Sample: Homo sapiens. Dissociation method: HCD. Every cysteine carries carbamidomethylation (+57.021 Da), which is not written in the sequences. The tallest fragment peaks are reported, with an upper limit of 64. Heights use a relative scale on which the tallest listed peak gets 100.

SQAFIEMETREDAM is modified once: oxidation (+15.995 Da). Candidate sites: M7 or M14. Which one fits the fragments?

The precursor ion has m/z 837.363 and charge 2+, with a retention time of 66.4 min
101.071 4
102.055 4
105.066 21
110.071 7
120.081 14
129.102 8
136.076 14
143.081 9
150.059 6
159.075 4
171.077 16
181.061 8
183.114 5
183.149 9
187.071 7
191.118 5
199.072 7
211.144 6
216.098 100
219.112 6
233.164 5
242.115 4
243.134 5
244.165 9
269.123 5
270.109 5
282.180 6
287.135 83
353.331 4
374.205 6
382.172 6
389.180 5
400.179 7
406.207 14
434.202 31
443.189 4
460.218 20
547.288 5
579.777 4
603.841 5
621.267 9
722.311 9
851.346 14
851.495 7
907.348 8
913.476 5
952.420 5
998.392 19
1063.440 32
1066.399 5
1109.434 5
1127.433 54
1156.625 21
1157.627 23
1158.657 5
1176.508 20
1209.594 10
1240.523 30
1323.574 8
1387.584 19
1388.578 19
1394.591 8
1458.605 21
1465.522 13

Supporting ion data: y5 at 621.267, y6 at 722.311 and y7 at 851.346. Fit: M7, not M14. The modification sits at M7, so the peptide is SQAFIEM(ox)ETREDAM.

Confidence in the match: 99%
Fragment matches:
- 150.059: y1
- 621.267: y5
- 722.311: y6
- 851.346: y7
- 998.392: y8
- 1127.433: y9
- 1240.523: y10
- 1387.584: y11
- 1458.605: y12
- 216.098: b2
- 287.135: b3
- 434.202: b4
- 547.288: b5
- 952.420: b8
- 1063.440: y9-CH4SO
- 1109.434: y9-H2O
- 199.072: b2-NH3
- 269.123: b3-H2O
- 270.109: b3-NH3
- 406.207: a4
- 159.075: internal DA-CO
- 187.071: internal DA
- 191.118: internal AF-CO
- 219.112: internal AF
- 243.134: internal IE
- 101.071: Imm-Q
- 102.055: Imm-E
- 120.081: Imm-F
- 1388.578: y11 isotope